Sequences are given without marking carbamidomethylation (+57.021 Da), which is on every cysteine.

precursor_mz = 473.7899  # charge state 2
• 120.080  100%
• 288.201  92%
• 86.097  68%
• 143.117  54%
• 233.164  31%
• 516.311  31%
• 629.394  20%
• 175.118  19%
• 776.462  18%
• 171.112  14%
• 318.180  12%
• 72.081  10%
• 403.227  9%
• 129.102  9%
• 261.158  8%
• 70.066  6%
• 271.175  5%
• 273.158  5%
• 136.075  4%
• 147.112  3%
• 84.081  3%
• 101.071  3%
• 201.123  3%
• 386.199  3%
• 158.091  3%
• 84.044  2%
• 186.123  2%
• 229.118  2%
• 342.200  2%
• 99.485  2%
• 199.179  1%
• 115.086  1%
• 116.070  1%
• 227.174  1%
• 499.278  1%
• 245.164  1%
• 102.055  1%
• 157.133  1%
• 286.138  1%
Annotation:
m/z 175.12: y1
m/z 288.20: y2
m/z 403.23: y3
m/z 516.31: y4
m/z 629.39: y5
m/z 776.46: y6
m/z 171.11: b2
m/z 318.18: b3
m/z 158.09: y1-NH3
m/z 271.18: y2-NH3
m/z 386.20: y3-NH3
m/z 143.12: a2
m/z 199.18: II-CO internal
m/z 201.12: ID-CO internal
m/z 227.17: II internal
m/z 229.12: ID internal
m/z 233.16: LF-CO internal
m/z 261.16: LF internal
m/z 342.20: IID internal
m/z 86.10: L/I immonium
m/z 120.08: F immonium
Peptide matches:
1. GLFIIDIR: confident, 99%
Elemental formula: C45H75N11O11 | Monoisotopic mass: 945.5648 Da | Matched intensity: 90% | Bond coverage: 6 of 7 | Neutral mass: 945.565 Da

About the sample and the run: The sample was sourced from Phaeodactylum tricornutum. Conditions of this sample: material: cells. enzyme=trypsin. The instrument in this experiment was Q Exactive Plus.